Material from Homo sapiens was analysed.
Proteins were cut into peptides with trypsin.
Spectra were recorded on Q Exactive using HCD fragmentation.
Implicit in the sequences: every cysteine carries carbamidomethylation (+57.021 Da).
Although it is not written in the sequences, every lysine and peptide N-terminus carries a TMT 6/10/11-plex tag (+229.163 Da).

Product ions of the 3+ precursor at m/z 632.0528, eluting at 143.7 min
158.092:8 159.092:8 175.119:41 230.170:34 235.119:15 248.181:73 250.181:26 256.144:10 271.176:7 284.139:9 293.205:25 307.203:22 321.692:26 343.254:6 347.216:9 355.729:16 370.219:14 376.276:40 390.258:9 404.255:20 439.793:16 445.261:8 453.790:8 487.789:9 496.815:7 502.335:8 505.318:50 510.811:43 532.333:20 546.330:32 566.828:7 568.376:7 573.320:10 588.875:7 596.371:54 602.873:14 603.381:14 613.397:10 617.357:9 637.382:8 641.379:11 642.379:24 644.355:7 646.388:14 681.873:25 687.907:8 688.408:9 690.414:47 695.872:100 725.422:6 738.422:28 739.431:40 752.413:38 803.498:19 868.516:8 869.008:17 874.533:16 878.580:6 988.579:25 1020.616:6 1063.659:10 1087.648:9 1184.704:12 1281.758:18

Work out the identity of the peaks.
158.092	y1-17
175.119	y1
230.170	cleaved tag
250.181	b2^2
271.176	y2-17
307.203	b3^2
343.254	b1
347.216	b4-17^2
355.729	b4^2
404.255	b5^2
453.790	b6^2
502.335	y4
510.811	b7^2
546.330	b8^2
596.371	b3-17
602.873	b9^2
603.381	y5
613.397	b3
637.382	b10-18^2
641.379	y12^2
646.388	b10^2
687.907	b11-18^2
688.408	b11-18^2 isotope
690.414	y6
803.498	y7
874.533	y8
988.579	y9
1020.616	b7
1087.648	y10
1184.704	y11
1281.758	y12

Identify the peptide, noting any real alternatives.
1) LRNPPVNAISTTLLR, probability 0.99

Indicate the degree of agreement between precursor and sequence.
Against the calculated m/z of 632.0527, the error is +0.2 ppm.